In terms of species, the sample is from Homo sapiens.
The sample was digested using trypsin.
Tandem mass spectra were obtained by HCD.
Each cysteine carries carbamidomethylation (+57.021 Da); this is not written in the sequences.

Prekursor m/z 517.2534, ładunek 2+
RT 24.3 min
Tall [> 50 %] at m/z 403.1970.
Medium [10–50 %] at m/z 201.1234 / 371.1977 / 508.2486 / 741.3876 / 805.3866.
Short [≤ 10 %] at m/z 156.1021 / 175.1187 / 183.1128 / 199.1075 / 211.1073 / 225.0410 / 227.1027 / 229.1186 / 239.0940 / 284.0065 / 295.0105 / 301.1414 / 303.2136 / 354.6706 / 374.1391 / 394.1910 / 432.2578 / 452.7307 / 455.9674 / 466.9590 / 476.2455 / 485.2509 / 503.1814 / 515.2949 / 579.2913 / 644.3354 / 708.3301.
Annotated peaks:
mz,ion
175.1187,y1 +R
303.2136,y2 +K
432.2578,y3 +E
579.2913,y4 +M(ox)
708.3301,y5 +E
354.6706,y5++
805.3866,y6 +P
403.1970,y6++
452.7307,y7++ +V
229.1186,b2 +EV
515.2949,y4-CH4SO
644.3354,y5-CH4SO
741.3876,y6-CH4SO
371.1977,y6-CH4SO++
394.1910,y6-H2O++
211.1073,b2-H2O
201.1234,a2
485.2509,parent-CH4SO++
508.2486,parent-H2O++
199.1075,int PE-CO
227.1027,int PE
374.1391,int PEM(ox)
503.1814,int PEM(ox)E
Potential peptides:
- EVPEM(ox)EKR 99%
Calculated monoisotopic mass: 1032.4910 Da
Precursor mass error: +1.2 ppm
Intensity explained: 89%
Source protein: Proenkephalin-A (PENK, P01210)
Taxon: Homo sapiens
Observed mass: 1032.492 Da